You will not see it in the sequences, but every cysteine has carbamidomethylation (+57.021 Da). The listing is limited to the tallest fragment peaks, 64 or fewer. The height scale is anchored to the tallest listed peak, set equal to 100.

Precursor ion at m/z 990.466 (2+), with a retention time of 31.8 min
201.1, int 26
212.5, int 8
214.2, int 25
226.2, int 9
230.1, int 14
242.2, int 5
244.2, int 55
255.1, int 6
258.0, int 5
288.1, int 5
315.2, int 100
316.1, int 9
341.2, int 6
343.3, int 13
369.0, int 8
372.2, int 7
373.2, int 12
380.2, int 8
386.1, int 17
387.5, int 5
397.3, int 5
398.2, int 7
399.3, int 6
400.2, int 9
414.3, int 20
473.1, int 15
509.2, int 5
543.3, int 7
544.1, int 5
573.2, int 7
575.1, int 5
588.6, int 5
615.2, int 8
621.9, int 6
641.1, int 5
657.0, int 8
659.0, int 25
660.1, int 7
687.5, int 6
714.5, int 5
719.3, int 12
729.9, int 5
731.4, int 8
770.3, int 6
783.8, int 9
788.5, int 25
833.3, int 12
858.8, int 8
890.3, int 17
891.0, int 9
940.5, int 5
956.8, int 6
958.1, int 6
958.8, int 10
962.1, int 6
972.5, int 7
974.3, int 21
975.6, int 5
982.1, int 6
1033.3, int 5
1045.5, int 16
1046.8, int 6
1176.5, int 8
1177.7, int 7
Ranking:
#1 TVNVEGGM(ox)MAWEGETKPK: fairly confident
#2 TVNVEGGMM(ox)AWEGETKPK: doubtful
These differ only in where the modification sits.
Modifications: oxidation on M8; Monoisotopic mass: 1978.9128 Da; Explained intensity: 53%; Residues the ladder does not order: T1-V2, G6-M8, E12-E14, P17-K18
Peak annotations for the leading candidate:
201.1, int 26 (b2)
212.5, int 8 (?)
214.2, int 25 (?)
226.2, int 9 (y2-18)
230.1, int 14 (?)
242.2, int 5 (?)
244.2, int 55 (y2)
255.1, int 6 (?)
258.0, int 5 (?)
288.1, int 5 (?)
315.2, int 100 (b3)
316.1, int 9 (?)
341.2, int 6 (?)
343.3, int 13 (?)
369.0, int 8 (?)
372.2, int 7 (y3)
373.2, int 12 (?)
380.2, int 8 (?)
386.1, int 17 (a4)
387.5, int 5 (?)
397.3, int 5 (b4-17)
398.2, int 7 (?)
399.3, int 6 (?)
400.2, int 9 (?)
414.3, int 20 (b4)
473.1, int 15 (y4)
509.2, int 5 (?)
543.3, int 7 (b5)
544.1, int 5 (?)
573.2, int 7 (?)
575.1, int 5 (?)
588.6, int 5 (?)
615.2, int 8 (?)
621.9, int 6 (?)
641.1, int 5 (?)
657.0, int 8 (?)
659.0, int 25 (?)
660.1, int 7 (?)
687.5, int 6 (?)
714.5, int 5 (?)
719.3, int 12 (y13^2)
729.9, int 5 (?)
731.4, int 8 (?)
770.3, int 6 (?)
783.8, int 9 (y14^2)
788.5, int 25 (y7)
833.3, int 12 (y15^2)
858.8, int 8 (?)
890.3, int 17 (y16^2)
891.0, int 9 (?)
940.5, int 5 (?)
956.8, int 6 (?)
958.1, int 6 (?)
958.8, int 10 (?)
962.1, int 6 (?)
972.5, int 7 (?)
974.3, int 21 (y8)
975.6, int 5 (?)
982.1, int 6 (?)
1033.3, int 5 (?)
1045.5, int 16 (y9)
1046.8, int 6 (?)
1176.5, int 8 (y10)
1177.7, int 7 (y10 iso1)

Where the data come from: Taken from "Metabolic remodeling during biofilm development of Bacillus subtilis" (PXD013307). The sample was taken from Bacillus subtilis subsp. subtilis NCIB 3610 = ATCC 6051 = DSM 10. Protein cleavage by trypsin. The experiment used HCD for fragmentation. Fragment masses are of low resolution, good to about 0.5 m/z.